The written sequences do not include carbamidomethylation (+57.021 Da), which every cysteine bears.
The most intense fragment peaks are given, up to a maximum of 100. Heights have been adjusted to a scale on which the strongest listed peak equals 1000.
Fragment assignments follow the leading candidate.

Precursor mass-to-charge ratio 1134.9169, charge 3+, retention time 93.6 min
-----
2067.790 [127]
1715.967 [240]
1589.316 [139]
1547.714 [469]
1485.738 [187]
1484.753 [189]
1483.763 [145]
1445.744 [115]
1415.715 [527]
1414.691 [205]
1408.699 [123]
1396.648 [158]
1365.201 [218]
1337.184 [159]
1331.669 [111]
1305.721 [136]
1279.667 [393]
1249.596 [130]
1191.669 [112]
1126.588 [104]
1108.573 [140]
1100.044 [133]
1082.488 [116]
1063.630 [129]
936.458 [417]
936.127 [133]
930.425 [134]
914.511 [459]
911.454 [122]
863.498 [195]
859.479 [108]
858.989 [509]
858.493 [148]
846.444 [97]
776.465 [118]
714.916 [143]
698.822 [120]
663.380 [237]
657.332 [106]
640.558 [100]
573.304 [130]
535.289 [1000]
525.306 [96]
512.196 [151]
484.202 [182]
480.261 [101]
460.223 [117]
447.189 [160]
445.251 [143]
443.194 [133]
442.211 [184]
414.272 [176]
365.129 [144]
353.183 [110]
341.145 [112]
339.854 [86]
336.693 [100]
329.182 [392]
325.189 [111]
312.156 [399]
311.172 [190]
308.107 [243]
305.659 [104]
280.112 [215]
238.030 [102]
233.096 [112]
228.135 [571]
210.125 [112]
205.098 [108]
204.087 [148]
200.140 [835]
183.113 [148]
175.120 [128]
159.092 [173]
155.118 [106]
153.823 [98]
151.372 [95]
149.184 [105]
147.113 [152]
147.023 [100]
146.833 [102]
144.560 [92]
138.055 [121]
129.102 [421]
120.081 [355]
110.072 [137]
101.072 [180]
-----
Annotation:
535.29 → y4
200.14 → a2
228.14 → b2
1415.72 → y26 2+
129.10 → y1-H2O
312.16 → b3-NH3
1279.67 → y23 2+
329.18 → b3
1715.97 → y15
663.38 → y5
1365.20 → y25 2+
863.50 → y7
311.17 → b3-H2O
442.21 → b4-H2O
101.07 → a1
159.09 → imm(W)
147.11 → y1
858.49 → y15 2+
445.25 → int VTML
1305.72 → y11
443.19 → b4-NH3
573.30 → b5
776.47 → y6
460.22 → b4
1191.67 → y10
210.13 → b2-H2O
233.10 → int TM
205.10 → int TM-CO
657.33 → b6-NH3
525.31 → int PSILN
Potential peptides:
1. QVTMLTGNGGGWN(deam)IEQPSILNQSLSLKPYQK (55%)
2. QVTMLTGNGGGWNIEQ(deam)PSILNQSLSLKPYQK (30%)
3. QVTMLTGN(deam)GGGWNIEQPSILNQSLSLKPYQK (10%)
Source protein: SWI/SNF-related matrix-associated actin-dependent regulator of chromatin subfamily A containing DEAD/H box 1 (SMARCAD1, Q9H4L7)
Protein's organism: Homo sapiens
Measured neutral mass: 3401.729 Da

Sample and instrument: Source organism: Homo sapiens. Sample conditions: material: bladder tissue; method: LC-MS/MS, Q Exactive HF. Proteins were proteolysed with trypsin. Note that fragmentation was by HCD.